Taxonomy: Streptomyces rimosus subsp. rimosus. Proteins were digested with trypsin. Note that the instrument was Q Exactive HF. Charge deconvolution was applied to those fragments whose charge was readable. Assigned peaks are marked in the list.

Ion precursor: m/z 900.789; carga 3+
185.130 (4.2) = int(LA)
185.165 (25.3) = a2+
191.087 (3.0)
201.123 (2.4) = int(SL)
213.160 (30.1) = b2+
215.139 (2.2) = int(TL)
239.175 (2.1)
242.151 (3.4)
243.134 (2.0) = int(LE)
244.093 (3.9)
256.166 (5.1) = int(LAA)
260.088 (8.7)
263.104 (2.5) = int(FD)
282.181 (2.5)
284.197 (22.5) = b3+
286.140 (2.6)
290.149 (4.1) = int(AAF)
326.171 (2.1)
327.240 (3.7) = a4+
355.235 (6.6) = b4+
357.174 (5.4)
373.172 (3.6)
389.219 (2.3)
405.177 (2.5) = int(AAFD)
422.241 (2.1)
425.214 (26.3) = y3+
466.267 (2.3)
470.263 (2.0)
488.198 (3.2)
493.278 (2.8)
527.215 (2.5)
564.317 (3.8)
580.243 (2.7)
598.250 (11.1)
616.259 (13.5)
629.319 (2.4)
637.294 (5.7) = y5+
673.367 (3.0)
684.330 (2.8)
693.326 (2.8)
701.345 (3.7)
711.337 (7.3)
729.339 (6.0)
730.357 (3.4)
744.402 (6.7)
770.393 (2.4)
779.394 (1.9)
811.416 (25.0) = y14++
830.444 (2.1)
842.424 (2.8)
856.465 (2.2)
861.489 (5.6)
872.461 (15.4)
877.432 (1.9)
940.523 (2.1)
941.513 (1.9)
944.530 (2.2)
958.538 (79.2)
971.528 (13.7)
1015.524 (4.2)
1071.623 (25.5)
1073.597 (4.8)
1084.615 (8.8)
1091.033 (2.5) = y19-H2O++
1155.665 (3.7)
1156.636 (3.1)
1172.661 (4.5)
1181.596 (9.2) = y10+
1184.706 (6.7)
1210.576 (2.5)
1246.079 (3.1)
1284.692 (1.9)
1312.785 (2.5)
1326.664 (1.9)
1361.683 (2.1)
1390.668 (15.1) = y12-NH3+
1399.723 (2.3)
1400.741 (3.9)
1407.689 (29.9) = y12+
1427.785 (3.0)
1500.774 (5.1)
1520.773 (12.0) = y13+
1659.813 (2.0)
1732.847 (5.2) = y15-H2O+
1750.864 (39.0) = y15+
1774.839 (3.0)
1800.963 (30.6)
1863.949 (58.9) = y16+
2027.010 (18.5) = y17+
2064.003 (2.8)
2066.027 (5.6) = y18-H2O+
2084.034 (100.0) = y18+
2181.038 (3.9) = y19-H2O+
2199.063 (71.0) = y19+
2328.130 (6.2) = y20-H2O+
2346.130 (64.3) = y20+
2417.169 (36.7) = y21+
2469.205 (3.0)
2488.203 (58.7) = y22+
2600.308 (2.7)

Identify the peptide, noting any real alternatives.
#1 VLAAFDGYLETLPESSLTRPDSYR [99%]

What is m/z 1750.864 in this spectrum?
The ion observed at m/z 1750.864 is y15+. It represents the last 15 residues (ETLPESSLTRPDSYR), charge 1+.